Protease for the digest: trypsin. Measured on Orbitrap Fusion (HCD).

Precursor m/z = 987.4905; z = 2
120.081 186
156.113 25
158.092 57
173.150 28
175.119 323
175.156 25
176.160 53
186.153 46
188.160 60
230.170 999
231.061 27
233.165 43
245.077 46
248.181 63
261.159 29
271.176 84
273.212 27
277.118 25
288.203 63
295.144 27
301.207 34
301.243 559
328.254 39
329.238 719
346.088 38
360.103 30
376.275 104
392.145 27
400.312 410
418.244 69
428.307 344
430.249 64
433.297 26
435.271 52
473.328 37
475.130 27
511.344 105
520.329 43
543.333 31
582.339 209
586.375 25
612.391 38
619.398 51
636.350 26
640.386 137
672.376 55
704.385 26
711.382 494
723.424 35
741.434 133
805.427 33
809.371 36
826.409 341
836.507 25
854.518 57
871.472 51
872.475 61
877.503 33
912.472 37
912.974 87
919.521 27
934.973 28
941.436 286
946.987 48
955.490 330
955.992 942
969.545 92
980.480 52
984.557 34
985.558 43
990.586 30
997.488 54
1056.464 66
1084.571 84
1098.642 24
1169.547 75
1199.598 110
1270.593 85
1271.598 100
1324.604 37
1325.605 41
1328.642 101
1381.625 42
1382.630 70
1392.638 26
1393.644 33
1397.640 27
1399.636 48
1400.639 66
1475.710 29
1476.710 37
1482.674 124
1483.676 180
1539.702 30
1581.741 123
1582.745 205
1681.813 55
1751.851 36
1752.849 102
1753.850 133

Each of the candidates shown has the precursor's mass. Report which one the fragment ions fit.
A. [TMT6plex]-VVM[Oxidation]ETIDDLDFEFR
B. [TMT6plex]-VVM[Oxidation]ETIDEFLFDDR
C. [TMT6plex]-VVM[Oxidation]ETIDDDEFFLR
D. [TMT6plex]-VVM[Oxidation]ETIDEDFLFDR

Best fit: C
Count the b and y ions that match: 11 for A, 10 for B, 17 for C and 10 for D.

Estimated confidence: 99%
Peak labels:
mz,ion
120.081,imm F
158.092,y1-NH3
175.119,y1
230.170,intact tag
231.061,int(DD)
233.165,int(FL-CO)
245.077,int(DE)
261.159,int(FL)
271.176,y2-NH3
277.118,int(EF)
288.203,y2
295.144,int(FF)
301.243,a1
329.238,b1
346.088,int(DDD)
360.103,int(DDE)
392.145,int(DEF)
400.312,a2
418.244,y3-NH3
428.307,b2
435.271,y3
475.130,int(DDDE)
511.344,b3-CH4SO
582.339,y4
640.386,b4-CH4SO
704.385,b4
711.382,y5
741.434,b5-CH4SO
805.427,b5
826.409,y6
854.518,b6-CH4SO
941.436,y7
955.490,p-CH4SO++
969.545,b7-CH4SO
1056.464,y8
1084.571,b8-CH4SO
1169.547,y9
1199.598,b9-CH4SO
1270.593,y10
1271.598,y10 13C
1328.642,b10-CH4SO
1381.625,y11-H2O
1382.630,y11-H2O 13C
1392.638,b10
1393.644,b10 13C
1399.636,y11
1400.639,y11 13C
1475.710,b11-CH4SO
1476.710,b11-CH4SO 13C
1482.674,y12-CH4SO
1483.676,y12-CH4SO 13C
1539.702,b11
1581.741,y13-CH4SO
1582.745,y13-CH4SO 13C